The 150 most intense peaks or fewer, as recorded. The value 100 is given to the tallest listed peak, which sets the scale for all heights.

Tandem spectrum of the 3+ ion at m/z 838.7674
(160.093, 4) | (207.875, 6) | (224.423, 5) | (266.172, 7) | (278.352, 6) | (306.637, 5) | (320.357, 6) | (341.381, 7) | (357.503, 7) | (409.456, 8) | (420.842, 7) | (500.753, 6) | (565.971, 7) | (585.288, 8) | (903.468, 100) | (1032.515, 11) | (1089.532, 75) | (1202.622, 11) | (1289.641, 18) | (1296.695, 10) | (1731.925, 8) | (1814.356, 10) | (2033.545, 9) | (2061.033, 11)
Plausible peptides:
1. VEVGEAVGTIAAQSIGEPGTQLTMR - strong
Modifications: none
Elemental formula: C106H180N30O38S
Calculated monoisotopic mass: 2513.2796 Da
Precursor mass error: +0.3 ppm
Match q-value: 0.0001
What each peak is: 903.468 is y8, 1089.532 is y10, 1289.641 is y12, 1032.515 is y9, 1202.622 is y11, 585.288 is b6

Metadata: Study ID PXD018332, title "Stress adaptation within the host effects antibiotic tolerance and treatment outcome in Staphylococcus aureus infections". The sample under study is from Staphylococcus aureus. The protease used was trypsin. Analysis was carried out on Q Exactive.